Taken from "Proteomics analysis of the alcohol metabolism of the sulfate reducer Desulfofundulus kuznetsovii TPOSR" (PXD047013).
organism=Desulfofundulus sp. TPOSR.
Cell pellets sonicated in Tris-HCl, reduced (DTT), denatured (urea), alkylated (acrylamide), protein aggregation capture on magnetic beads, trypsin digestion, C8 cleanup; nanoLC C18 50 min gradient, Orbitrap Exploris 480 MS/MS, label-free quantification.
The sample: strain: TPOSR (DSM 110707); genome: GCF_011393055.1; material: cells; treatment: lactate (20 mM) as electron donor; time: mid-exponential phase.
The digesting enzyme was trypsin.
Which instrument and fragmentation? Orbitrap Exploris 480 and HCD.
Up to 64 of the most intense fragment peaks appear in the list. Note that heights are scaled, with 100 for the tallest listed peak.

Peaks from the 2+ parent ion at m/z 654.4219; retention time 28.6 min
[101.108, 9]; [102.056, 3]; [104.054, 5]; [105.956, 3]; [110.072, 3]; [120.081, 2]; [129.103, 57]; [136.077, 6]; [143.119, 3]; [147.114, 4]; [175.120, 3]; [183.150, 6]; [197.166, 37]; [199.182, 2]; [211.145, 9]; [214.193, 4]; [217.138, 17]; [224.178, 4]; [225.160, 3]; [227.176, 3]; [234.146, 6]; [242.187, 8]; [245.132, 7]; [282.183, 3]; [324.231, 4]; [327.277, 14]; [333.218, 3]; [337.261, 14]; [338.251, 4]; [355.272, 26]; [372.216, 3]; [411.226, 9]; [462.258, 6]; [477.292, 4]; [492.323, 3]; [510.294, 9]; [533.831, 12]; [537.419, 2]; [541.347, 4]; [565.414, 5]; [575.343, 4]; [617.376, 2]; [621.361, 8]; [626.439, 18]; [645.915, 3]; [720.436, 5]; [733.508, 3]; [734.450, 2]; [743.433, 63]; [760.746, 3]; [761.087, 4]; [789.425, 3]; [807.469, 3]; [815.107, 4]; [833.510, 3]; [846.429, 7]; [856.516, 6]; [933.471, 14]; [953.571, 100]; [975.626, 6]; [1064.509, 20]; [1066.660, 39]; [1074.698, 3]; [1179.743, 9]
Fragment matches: 147.114 y1 +K | 234.146 y2 +S | 333.218 y3 +V | 462.258 y4 +E | 575.343 y5 +I | 743.433 y7 +PA | 372.216 y7(2+) | 856.516 y8 +I | 953.571 y9 +P | 477.292 y9(2+) | 1066.660 y10 +L | 533.831 y10(2+) | 1179.743 y11 +I | 242.187 b2 +KI | 355.272 b3 +L | 565.414 b5 +PI | 733.508 b7 +PA | 975.626 b9 +IE | 1074.698 b10 +V | 129.103 y1-H2O | 224.178 b2-H2O | 225.160 b2-NH3 | 337.261 b3-H2O | 101.108 a1 | 214.193 a2 | 327.277 a3 | 537.419 a5 | 645.915 prec-NH3(2+) | 183.150 int. LP-CO | 199.182 int. IL-CO | 211.145 int. LP | 227.176 int. IL | 282.183 int. IPA | 324.231 int. ILP | 411.226 int. PAIE | 492.323 int. PIPAI | 510.294 int. PAIEV | 621.361 int. PIPAIE | 102.056 immonium E
Assignment: KILPIPAIEVSK
Reliability: 0.99
PTMs: none | Theoretical neutral mass: 1306.8224 Da | Precursor mass error: +5.2 ppm | Explained intensity: 72% | Bond coverage: 10 of 11 | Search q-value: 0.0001 | Protein: Ketoisovalerate oxidoreductase (GFC01_08270, A0A6N7IQB5) | Location: 112-123 | Precursor neutral mass: 1306.829 Da